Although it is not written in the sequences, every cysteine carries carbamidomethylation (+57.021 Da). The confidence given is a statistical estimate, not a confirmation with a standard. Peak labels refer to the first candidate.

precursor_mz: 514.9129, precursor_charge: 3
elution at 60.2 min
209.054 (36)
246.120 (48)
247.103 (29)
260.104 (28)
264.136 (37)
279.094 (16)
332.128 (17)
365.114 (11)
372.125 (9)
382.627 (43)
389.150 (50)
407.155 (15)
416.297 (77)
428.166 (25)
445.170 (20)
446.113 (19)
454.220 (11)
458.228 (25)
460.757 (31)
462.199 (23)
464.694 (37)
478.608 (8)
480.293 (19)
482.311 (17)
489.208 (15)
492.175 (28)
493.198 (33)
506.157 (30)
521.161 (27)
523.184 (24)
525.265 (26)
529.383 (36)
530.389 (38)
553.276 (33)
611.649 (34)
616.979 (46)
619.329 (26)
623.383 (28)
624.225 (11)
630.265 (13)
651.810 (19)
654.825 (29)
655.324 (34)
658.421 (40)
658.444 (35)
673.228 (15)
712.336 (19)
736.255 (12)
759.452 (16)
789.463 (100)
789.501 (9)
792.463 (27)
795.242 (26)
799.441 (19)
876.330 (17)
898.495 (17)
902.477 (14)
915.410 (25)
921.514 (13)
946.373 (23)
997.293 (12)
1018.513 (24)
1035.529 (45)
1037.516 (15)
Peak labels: 416.297 y3 +IKR, 529.383 y4 +I, 658.421 y5 +E, 789.463 y6 +M, 460.757 y7(2+) +M, 1035.529 y8 +D, 1018.513 y8-NH3, 654.825 y10-H2O(2+), 655.324 y10-NH3(2+), 712.336 y11-H2O(2+), 736.255 b6-H2O, 407.155 DQY internal
Leading candidate: TDQYDMMEIIKR
How sure: high, 99%
Also possible: -
Molecular formula: C65H107N17O22S2
Monoisotopic mass: 1541.7218 Da
Mass error: -3.2 ppm
Backbone bonds with an ion: 6 of 11
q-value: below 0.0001
Source protein: Acetyl-CoA carboxylase, carboxyltransferase component (SAMN05444388_105291, A0A1M7BET7)

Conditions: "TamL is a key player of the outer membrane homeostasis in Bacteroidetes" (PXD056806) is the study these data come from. Sample from Flavobacterium johnsoniae. The sample: medium: CYE medium. Protease: trypsin. Acquired on timsTOF Pro.